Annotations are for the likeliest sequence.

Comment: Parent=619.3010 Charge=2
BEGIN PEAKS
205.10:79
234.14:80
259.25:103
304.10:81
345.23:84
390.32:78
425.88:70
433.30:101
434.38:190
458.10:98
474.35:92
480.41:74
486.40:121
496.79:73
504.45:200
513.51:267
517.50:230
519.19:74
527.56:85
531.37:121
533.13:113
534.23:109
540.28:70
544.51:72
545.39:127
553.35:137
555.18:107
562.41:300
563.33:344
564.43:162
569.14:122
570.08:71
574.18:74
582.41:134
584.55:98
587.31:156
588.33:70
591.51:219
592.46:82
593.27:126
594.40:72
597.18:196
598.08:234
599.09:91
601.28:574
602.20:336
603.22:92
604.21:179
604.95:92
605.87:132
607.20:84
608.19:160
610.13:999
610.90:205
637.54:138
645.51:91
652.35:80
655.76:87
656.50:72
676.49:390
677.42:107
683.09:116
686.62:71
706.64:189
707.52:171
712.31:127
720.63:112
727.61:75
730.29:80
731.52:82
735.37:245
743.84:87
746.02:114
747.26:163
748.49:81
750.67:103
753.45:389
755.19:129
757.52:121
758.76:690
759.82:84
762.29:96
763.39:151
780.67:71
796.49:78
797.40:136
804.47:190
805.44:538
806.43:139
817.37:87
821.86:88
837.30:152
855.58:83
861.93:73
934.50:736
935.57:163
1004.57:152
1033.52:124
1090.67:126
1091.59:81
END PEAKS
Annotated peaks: y(2) +SK 234.14, y(4) +AE 434.38, y(5) +E 563.33, y(6) +I 676.49, y(7) +E 805.44, y(8) +E 934.50, y(9) +V 1033.52, y(9)^2 517.50, y(10) +G 1090.67, b(2) +FG 205.10, b(3) +V 304.10, b(4) +E 433.30, b(5) +E 562.41, b(7) +IE 804.47, b(9) +AE 1004.57, y(3)-18 345.23, precursor-18^2 610.13, y(5)+i 564.43, y(6)+i 677.42, y(7)+i 806.43, y(8)+i 935.57
Best candidate: FGVEEIEAESK
Est. probability: 99%
Chemical formula: C54H84N12O21 | Mass error: +0.0 ppm | Share of listed intensity explained: 33% | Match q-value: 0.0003 | Protein: Protein GrpE (grpE, Q182F1) | Position in protein: 149-159 | Neutral mass: 1236.587 Da

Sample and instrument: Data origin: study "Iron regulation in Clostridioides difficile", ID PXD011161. Sample species: Clostridioides difficile 050-P50-2011. Recorded for this sample: material: cells (cytoplasmic proteome); genotype: wild type; treatment: low iron; dose: 0.2 µM iron; time: exponential growth phase; medium: Clostridium difficile minimal medium (CDMM). Digestion of the proteins employed trypsin. Mass spectrometer LTQ Orbitrap Elite, fragmentation CID. Expect fragment mass errors of up to 0.5 m/z.